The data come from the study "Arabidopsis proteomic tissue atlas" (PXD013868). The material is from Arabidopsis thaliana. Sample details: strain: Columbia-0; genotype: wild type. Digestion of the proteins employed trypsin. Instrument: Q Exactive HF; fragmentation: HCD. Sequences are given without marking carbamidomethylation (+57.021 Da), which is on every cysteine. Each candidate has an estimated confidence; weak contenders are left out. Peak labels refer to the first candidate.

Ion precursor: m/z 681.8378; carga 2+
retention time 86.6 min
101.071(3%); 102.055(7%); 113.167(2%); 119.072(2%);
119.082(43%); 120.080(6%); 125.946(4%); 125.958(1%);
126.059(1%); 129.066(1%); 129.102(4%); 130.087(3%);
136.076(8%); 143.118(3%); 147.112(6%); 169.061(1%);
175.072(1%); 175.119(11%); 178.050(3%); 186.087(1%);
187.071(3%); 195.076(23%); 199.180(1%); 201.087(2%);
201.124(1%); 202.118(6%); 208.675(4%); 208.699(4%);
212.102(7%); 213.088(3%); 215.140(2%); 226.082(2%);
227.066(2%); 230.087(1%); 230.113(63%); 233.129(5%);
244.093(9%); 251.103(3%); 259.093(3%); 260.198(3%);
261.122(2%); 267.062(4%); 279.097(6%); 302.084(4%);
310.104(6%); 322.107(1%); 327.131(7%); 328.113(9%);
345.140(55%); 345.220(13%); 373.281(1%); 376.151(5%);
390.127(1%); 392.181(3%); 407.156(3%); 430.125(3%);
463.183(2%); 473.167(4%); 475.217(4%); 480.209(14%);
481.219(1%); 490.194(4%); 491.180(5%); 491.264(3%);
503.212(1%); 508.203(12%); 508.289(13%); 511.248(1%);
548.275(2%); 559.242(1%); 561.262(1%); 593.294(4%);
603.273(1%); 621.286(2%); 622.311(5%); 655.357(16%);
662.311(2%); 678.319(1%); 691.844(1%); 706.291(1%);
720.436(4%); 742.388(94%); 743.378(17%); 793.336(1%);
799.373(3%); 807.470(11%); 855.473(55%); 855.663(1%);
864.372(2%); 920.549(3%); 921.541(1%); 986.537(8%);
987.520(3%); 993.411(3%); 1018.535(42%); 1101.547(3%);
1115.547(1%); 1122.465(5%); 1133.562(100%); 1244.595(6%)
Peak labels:
175.119	y1 +R
345.220	y3 +GL
508.289	y4 +Y
655.357	y5 +F
742.388	y6 +S
855.473	y7 +I
1018.535	y8 +Y
1133.562	y9 +D
230.113	b2 +TQ
345.140	b3 +D
508.203	b4 +Y
621.286	b5 +I
491.264	y4-NH3
1115.547	y9-H2O
1244.595	y10-NH3
622.311	y10-H2O^2
212.102	b2-H2O
213.088	b2-NH3
327.131	b3-H2O
328.113	b3-NH3
490.194	b4-H2O
491.180	b4-NH3
603.273	b5-H2O
202.118	a2
480.209	a4
593.294	a5
201.124	IS internal
244.093	QD internal
251.103	DY-CO internal
279.097	DY internal
392.181	DYI internal
407.156	QDY internal
101.071	imm(Q)
120.080	imm(F)
136.076	imm(Y)
Top candidate: TQDYISFYGLR, high, 99%
PTMs: none | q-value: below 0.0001 | Stretches of unproven order: T1-Q2, G9-L10
Further peaks fit a co-eluting peptide: GEDKEFSAEEISSM[Oxidation]ILIK (3+), giving y1 147.112, b2 187.071, y2 260.198, y3 373.281, y6 720.436, b7 793.336, y7 807.470, b8 864.372, y8 920.549, b9 993.411, b10 1122.465